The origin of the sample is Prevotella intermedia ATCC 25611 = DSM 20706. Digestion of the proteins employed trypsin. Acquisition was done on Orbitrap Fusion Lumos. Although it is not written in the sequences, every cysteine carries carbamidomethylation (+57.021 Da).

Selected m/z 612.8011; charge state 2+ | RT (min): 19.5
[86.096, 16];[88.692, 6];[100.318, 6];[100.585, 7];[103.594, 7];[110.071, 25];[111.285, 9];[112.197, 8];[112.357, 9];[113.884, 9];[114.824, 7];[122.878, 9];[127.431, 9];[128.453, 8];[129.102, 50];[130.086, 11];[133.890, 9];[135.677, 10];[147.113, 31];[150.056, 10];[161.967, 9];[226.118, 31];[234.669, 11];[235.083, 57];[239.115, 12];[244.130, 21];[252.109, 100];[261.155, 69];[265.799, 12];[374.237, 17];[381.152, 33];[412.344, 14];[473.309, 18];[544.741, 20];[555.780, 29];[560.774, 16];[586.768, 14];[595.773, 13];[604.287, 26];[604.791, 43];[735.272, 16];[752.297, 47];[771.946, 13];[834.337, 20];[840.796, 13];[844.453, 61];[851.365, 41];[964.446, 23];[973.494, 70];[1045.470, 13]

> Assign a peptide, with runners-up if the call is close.
  NHEGANEVINK	high

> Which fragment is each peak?
252.109 [b2] | 973.494 [y9] | 261.155 [y2] | 844.453 [y8] | 235.083 [b2-17] | 129.102 [y1-18] | 752.297 [b7] | 851.365 [b8] | 381.152 [b3] | 147.113 [y1] | 555.780 [y10^2] | 604.287 [precursor-17^2] | 110.071 [imm(H)] | 964.446 [b9] | 244.130 [y2-17] | 834.337 [b8-17] | 473.309 [y4] | 374.237 [y3] | 86.096 [imm(L/I)] | 735.272 [b7-17] | 130.086 [y1-17]

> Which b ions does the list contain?
b2, b3, b7, b8 and b9.

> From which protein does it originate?
Aspartokinase (CUB97_09100, A0A2M8MB41), residues 56 to 66; number of other genes with the same peptide: 11.

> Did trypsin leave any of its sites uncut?
Zero.